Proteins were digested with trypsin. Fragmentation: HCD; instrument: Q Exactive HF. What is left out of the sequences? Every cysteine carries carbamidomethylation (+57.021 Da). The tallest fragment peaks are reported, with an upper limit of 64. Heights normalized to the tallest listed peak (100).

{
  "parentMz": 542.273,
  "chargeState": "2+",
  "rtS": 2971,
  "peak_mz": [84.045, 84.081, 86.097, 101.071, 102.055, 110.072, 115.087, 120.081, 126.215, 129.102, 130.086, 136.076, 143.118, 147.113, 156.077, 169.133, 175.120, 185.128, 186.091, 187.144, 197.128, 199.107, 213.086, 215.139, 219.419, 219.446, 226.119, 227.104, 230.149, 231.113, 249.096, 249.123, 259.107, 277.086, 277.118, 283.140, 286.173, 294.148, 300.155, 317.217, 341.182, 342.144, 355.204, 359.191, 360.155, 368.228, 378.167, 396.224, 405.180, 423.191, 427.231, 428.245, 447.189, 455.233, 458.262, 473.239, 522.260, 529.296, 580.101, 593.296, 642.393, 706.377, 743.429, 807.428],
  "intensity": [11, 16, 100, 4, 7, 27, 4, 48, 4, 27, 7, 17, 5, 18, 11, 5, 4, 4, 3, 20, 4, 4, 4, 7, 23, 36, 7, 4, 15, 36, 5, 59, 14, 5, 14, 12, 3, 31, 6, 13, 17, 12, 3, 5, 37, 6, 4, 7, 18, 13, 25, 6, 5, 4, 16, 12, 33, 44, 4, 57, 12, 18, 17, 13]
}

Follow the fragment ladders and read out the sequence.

The precursor ion (m/z 542.273, charge 2+) has a neutral mass of 1082.531 Da.

y series, read from the C-terminus, beginning at water plus a proton (19.018):
y1 147.113: +128.095 = K
y2 294.148: +147.035 = M(+15.99)
y3 423.191: +129.043 = E
y4 522.260: +99.069 = V
y5 593.296: +71.036 = A
y6 706.377: +113.081 = L/I
y7 807.428: +101.051 = T
From: last y ion; to: whole peptide (MH+); difference: 276.11 = a gap that could be E + F

b series, read from the N-terminus, starting from a proton (1.007):
b2 277.118: +276.111 = a gap that could be E + F
b3 378.167: +101.049 = T

From these steps alone: <gap 276.111>TLAVEM[+15.9949]K. Read L as L or I.

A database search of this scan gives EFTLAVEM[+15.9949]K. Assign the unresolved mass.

EF accounts for the 276.111 gap (calc. 276.111).
Whole peptide: calculated 1082.532 Da, measured 1082.531.

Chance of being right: 99%
Peak identities:
86.097	L/I immonium
249.123	a2+
593.296	y5+
120.081	F immonium
529.296	y5-CH4SO+
360.155	b3-H2O+
522.260	y4+
294.148	y2+
129.102	y1-H2O+
187.144	internal TL-CO
147.113	y1+
405.180	y3-H2O+
706.377	y6+
743.429	y7-CH4SO+
458.262	y4-CH4SO+
84.081	K-NH3 immonium
230.149	y2-CH4SO+
259.107	b2-H2O+
277.118	b2+
807.428	y7+
423.191	y3+
473.239	b4-H2O+
84.045	E-H2O immonium
215.139	internal TL
130.086	y1-NH3+
102.055	a1+
300.155	internal AVE
277.086	internal EM[+15.9949]
359.191	y3-CH4SO+
447.189	internal AVEM[+15.9949]
185.128	internal LA
197.128	internal TL-H2O
378.167	b3+